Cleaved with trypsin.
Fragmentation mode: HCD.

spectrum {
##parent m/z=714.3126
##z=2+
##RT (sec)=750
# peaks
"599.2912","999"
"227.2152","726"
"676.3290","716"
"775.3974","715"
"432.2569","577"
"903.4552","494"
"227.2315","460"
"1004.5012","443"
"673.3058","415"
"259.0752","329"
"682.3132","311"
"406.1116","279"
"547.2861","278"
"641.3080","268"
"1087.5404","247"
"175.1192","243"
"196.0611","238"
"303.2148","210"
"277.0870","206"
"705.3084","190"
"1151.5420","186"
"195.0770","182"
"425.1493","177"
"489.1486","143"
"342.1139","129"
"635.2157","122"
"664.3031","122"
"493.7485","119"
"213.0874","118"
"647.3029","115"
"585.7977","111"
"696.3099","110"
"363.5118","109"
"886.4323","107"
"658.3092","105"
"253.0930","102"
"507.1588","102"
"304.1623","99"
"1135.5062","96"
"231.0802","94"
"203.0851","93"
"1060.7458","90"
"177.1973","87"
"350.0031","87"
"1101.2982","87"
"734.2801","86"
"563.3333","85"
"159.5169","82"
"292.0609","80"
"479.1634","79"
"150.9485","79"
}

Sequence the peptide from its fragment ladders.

For precursor m/z 714.3126 and charge 2+: neutral mass 1426.611 Da.

y ladder, starting at 19.018 for water plus a proton, read from the C-terminus:
y2 303.2148: +284.1970 = a gap that fits K + R (order open)
y3 432.2569: +129.0421 = E
y4 547.2861: +115.0292 = D
y5 676.3290: +129.0429 = E
y6 775.3974: +99.0684 = V
y7 903.4552: +128.0578 = Q
y8 1004.5012: +101.0460 = T
y9 1151.5420: +147.0408 = M(+15.99)
From the final y ion to the whole peptide (MH+): 276.08 = a gap that fits E + M(+15.99) (order open)

These steps get as far as (276.08 Da)M(ox)TQVEDE(284.1970 Da), leaving the gaps open.

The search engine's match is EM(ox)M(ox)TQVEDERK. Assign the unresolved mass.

- EM(ox): calculated 276.078, observed 276.08
- RK: calculated 284.196, observed 284.1970
Its calculated mass is 1426.607 Da, and the precursor gives 1426.611.

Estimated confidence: secure, 99%
Explained peaks: [(303.21, "y2"), (432.26, "y3"), (547.29, "y4"), (676.33, "y5"), (775.40, "y6"), (903.46, "y7"), (1004.50, "y8"), (1151.54, "y9"), (277.09, "b2"), (886.43, "y7-17"), (493.75, "y8-18(2+)"), (1087.54, "y9-64"), (213.09, "b2-64"), (259.08, "b2-18"), (406.11, "b3-18"), (507.16, "b4-18"), (635.22, "b5-18"), (682.31, "prec-64(2+)"), (705.31, "prec-18(2+)")]